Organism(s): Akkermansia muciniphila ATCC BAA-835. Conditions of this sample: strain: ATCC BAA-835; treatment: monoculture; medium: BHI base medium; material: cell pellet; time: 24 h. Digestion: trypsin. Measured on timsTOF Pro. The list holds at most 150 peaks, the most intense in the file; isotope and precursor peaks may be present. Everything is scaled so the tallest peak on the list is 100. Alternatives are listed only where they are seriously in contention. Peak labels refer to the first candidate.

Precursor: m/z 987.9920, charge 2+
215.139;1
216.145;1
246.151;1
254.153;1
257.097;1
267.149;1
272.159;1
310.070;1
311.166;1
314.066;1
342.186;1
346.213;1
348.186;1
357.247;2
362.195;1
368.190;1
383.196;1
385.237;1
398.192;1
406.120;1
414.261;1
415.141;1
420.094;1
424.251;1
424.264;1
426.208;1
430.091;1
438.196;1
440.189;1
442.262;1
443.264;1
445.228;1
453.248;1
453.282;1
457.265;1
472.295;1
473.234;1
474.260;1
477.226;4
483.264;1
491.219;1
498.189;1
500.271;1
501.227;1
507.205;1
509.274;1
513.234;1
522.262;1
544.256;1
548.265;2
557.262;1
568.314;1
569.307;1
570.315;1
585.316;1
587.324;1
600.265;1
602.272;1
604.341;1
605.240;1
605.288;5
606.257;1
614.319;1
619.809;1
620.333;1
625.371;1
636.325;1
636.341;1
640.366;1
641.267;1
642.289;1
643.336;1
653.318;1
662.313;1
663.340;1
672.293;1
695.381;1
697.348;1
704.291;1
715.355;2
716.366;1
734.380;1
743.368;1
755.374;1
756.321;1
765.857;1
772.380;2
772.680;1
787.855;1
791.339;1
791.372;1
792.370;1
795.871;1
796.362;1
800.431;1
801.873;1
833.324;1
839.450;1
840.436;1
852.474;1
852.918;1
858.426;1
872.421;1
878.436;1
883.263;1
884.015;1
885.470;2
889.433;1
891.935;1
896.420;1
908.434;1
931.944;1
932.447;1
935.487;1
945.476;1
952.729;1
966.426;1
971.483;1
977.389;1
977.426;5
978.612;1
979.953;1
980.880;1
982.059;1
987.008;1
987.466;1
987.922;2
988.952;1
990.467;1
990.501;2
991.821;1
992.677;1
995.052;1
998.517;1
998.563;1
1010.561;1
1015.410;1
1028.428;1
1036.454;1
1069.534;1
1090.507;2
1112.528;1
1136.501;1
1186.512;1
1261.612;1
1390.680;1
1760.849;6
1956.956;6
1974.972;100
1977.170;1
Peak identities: 215.139 [b2+]; 254.153 [b3-H2O+]; 272.159 [b3+]; 348.186 [y3+]; 357.247 [a4+]; 385.237 [b4+]; 424.251 [b5-H2O+]; 442.262 [b5+]; 443.264 [b5+ 13C]; 477.226 [y4+]; 548.265 [y5+]; 568.314 [b7-H2O+]; 605.288 [y6+]; 697.348 [b8-H2O+]; 715.355 [b8+]; 772.380 [b9+]; 791.372 [y7+]; 795.871 [y16++]; 872.421 [y18-NH3++]; 885.470 [b10+]; 977.426 [y9+]; 998.563 [b11+]; 1090.507 [y10+]; 1760.849 [y18+]; 1974.972 [parent+]
Putative IDs:
1) LTGIGGSEGILGEWGAENSK, near certain, 99%
Mods: none
Monoisotopic mass: 1973.9694 Da
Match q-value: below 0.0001
Organism: Akkermansia muciniphila
Measured neutral mass: 1973.969 Da